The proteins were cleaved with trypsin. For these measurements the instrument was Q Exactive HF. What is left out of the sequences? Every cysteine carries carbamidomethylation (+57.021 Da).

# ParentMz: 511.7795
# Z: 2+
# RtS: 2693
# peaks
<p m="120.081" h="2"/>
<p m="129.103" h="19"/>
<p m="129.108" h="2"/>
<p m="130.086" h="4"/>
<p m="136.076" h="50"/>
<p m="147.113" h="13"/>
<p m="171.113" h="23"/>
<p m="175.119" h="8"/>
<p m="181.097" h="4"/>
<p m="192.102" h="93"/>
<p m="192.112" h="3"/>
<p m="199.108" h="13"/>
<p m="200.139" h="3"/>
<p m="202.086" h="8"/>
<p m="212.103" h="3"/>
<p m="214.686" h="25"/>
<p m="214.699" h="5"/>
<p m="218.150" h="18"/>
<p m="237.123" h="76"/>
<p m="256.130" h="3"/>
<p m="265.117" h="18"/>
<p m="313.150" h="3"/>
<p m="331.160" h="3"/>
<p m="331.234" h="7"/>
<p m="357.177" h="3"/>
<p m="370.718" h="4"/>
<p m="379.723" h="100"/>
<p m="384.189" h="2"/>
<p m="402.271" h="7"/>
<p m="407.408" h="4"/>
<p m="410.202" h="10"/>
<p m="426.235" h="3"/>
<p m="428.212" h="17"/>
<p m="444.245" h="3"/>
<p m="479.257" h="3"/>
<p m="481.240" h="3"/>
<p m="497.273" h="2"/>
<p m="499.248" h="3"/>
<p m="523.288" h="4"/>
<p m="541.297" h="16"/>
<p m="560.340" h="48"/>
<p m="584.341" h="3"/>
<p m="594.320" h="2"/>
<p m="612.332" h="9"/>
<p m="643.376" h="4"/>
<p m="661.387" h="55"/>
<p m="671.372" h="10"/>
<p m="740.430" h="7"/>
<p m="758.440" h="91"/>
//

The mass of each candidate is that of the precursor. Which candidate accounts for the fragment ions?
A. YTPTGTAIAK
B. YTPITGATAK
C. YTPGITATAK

A, that is, YTPTGTAIAK.

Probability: 99%
Matched peaks:
129.103: y1-H2O
130.086: y1-NH3
136.076: imm. Y
147.113: y1
171.113: int. TP-CO
181.097: int. TP-H2O
199.108: int. TP
200.139: y2-H2O
218.150: y2
237.123: a2
256.130: int. PTG
265.117: b2
331.160: int. TGTA
331.234: y3
357.177: int. TPTG
370.718: y8-H2O++
379.723: y8++
402.271: y4
428.212: int. PTGTA
541.297: int. PTGTAI
560.340: y6
643.376: y7-H2O
661.387: y7
740.430: y8-H2O
758.440: y8